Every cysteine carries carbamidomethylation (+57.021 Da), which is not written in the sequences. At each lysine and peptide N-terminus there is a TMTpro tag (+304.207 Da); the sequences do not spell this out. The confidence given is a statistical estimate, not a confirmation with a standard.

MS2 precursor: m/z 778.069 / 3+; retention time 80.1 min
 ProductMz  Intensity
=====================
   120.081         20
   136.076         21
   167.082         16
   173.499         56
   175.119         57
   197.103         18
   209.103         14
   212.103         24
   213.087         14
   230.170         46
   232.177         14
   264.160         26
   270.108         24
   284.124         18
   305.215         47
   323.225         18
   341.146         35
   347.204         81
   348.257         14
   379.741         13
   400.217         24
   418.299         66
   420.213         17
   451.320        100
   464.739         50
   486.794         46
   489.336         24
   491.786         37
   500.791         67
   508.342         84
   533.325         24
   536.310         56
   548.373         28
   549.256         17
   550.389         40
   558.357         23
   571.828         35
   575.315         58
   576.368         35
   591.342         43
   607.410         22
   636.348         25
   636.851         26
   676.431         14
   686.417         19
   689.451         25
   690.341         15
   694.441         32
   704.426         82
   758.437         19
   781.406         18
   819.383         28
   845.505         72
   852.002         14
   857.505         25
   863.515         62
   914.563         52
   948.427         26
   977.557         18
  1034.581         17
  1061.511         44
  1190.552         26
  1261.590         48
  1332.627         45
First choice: LASLSSHAAELEEDLDTAR
Assignment confidence: near certain
Modified residues: only the fixed ones
Formula: C92[13C]7H163N25[15N]2O37
Calculated mass: 2331.1879 Da
Bonds covered: 15 of 18
Ions assigned: 347.204 = y(3), 845.505 = b(6)-H2O, 500.791 = b(7)(2+), 418.299 = b(1), 863.515 = b(6), 575.315 = y(5), 175.119 = y(1), 536.310 = b(8)(2+), 1261.590 = y(11), 305.215 = cleaved tag, 1332.627 = y(12), 1061.511 = y(9), 491.786 = b(7)-H2O(2+), 576.368 = b(3), 571.828 = b(9)(2+), 548.373 = a(3), 819.383 = y(7), 636.851 = b(10)(2+) M+1, 1190.552 = y(10), 948.427 = y(8), 689.451 = b(4), 636.348 = b(10)(2+), 489.336 = b(2), 558.357 = b(3)-H2O, 690.341 = y(6), 209.103 = internal-HA

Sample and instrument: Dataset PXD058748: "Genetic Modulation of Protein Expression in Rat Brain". The specimen is from Rattus norvegicus. Sample details: material: whole brain. Enzyme used for proteolysis: trypsin. Recorded with HCD fragmentation (instrument: Orbitrap Fusion).